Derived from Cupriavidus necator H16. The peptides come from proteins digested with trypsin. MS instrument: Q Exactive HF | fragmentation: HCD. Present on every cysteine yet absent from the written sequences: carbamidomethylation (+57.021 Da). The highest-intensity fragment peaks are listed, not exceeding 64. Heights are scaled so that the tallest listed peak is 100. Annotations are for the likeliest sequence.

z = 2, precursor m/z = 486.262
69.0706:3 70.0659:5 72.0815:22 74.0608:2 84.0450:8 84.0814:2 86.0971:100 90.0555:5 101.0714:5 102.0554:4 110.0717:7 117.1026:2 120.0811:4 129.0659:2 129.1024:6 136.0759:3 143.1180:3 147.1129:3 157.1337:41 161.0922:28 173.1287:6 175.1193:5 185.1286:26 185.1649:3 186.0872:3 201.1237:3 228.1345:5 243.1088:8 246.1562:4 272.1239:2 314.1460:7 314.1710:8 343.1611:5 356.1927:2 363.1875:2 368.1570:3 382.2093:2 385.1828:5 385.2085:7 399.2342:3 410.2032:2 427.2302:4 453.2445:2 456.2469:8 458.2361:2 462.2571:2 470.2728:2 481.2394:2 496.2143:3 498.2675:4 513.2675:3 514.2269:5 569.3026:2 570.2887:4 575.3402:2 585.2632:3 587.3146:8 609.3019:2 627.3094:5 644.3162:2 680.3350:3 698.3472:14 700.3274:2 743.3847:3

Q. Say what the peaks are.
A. y1 +A = 90.0555; y2 +A = 161.0922; y7 = 587.3146; b2 +AI = 185.1286; b3 +E = 314.1710; b4 +A = 385.2085; b5 +A = 456.2469; b6 +G = 513.2675; b7 +G = 570.2887; b8 +Q = 698.3472; b8-H2O = 680.3350; a2 = 157.1337; int AG = 129.0659; int GQ = 186.0872; int GGQ = 243.1088; int EAA = 272.1239; int AGGQ = 314.1460; int GGQI = 356.1927; Imm-E-H2O = 84.0450; Imm-L/I = 86.0971; Imm-Q = 101.0714; Imm-E = 102.0554

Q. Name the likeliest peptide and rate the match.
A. AIEAAGGQIAA (99%)

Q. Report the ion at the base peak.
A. The ion Imm-L/I accounts for m/z 86.0971: the immonium ion of leucine or isoleucine.